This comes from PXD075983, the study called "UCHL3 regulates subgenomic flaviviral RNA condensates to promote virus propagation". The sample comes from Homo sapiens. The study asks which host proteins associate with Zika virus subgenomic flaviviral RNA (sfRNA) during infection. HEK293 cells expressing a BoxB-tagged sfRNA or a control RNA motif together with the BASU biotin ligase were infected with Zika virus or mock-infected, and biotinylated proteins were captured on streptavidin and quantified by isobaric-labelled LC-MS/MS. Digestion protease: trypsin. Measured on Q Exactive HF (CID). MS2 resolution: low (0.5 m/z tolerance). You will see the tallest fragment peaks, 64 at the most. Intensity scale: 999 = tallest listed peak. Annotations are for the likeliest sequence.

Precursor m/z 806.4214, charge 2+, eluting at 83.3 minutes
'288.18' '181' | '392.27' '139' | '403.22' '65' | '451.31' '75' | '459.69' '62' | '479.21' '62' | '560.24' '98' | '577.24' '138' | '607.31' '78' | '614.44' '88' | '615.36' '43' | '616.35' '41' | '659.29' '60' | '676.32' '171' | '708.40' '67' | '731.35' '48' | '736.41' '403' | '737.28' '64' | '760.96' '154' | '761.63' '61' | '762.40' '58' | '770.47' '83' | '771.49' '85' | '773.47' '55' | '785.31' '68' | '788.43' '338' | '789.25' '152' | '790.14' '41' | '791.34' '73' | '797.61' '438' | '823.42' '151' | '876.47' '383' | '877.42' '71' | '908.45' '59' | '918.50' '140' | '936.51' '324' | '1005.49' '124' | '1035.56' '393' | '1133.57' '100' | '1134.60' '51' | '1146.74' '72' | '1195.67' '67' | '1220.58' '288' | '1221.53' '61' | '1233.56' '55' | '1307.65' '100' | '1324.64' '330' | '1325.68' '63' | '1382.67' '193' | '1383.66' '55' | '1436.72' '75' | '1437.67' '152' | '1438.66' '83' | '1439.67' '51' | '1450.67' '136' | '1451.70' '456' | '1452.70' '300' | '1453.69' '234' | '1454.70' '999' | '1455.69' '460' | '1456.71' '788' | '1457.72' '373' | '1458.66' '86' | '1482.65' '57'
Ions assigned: 288.18 is y2+ +LR, 577.24 is y4+ +C[+57.0215]E, 676.32 is y5+ +V, 876.47 is y7+ +SI, 1005.49 is y8+ +E, 1133.57 is y9+ +Q, 1220.58 is y10+ +S, 392.27 is b1+ +[+304.2071]-S, 479.21 is b2+ +S, 607.31 is b3+ +Q, 736.41 is b4+ +E, 823.42 is b5+ +S, 936.51 is b6+ +I, 1035.56 is b7+ +V, 1195.67 is b8+ +C[+57.0215], 1324.64 is b9+ +E, 1437.67 is b10+ +L, 560.24 is y4-NH3+, 659.29 is y5-NH3+, 771.49 is y6-H2O+, 918.50 is b6-H2O+, 1307.65 is b9-NH3+, 451.31 is a2+, 708.40 is a4+, 908.45 is a6+, 797.61 is p-H2O++, 737.28 is b4+ 13C, 877.42 is y7+ 13C, 1134.60 is y9+ 13C, 1221.53 is y10+ 13C, 1325.68 is b9+ 13C, 1438.66 is b10+ 13C
Plausible peptides: {"[+304.2071]-SSQESIVC[+57.0215]ELR": 0.99}
PTMs: a TMTpro tag on the N-terminus and carbamidomethylation on C8; Share of listed intensity explained: 46%; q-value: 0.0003; Protein match: CDKN2A-interacting protein (CDKN2AIP, Q9NXV6); Residues: 496-506; Organism: Homo sapiens; Precursor neutral mass: 1610.828 Da; Residues the ladder does not order: none